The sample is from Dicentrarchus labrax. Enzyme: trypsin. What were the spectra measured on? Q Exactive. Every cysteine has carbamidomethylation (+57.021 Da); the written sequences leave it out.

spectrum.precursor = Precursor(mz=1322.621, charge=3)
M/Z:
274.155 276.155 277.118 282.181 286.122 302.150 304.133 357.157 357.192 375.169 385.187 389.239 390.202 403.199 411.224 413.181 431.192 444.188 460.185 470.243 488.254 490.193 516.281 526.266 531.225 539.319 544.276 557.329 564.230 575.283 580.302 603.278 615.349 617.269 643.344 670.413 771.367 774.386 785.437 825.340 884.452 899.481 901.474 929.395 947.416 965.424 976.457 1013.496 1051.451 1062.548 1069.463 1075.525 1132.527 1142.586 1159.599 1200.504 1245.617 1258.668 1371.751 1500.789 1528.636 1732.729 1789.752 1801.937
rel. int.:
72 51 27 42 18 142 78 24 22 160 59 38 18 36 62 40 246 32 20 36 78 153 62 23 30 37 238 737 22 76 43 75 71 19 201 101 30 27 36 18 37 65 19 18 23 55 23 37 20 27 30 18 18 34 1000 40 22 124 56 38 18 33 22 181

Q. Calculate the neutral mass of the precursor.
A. 3964.841 Da [(m/z − 1.00728) × 3].

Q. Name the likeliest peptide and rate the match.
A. TMAAISSSTDPSSYEGFGPFMPGFELVPYNDIPALEK
Match confidence: 99%

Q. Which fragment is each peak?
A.
276.155: y2
389.239: y3
557.329: y5
670.413: y6
785.437: y7
899.481: y8
1062.548: y9
1159.599: y10
580.302: y10^2
1258.668: y11
1371.751: y12
1500.789: y13
1801.937: y16
901.474: y16^2
304.133: b3
375.169: b4
488.254: b5
575.283: b6
965.424: b10
1528.636: b15
1732.729: b17
1789.752: b18
539.319: y5-H2O
286.122: b3-H2O
357.157: b4-H2O
470.243: b5-H2O
947.416: b10-H2O
277.118: internal-FE
282.181: internal-IPA
302.150: internal-FGP
390.202: internal-FEL
411.224: internal-PALE
431.192: internal-PGFE
490.193: internal-PYND
544.276: internal-PGFEL
564.230: internal-PSSYE
603.278: internal-PYNDI
643.344: internal-PGFELV

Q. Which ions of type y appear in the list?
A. y2, y3, y5, y6, y7, y8, y9, y10, y11, y12, y13 and y16.

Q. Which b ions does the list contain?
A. b3, b4, b5, b6, b10, b15, b17 and b18.

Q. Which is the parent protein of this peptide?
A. Ornithine aminotransferase (oat, A0A8C4DZL8), residues 186 to 222.

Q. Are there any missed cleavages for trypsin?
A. No, none.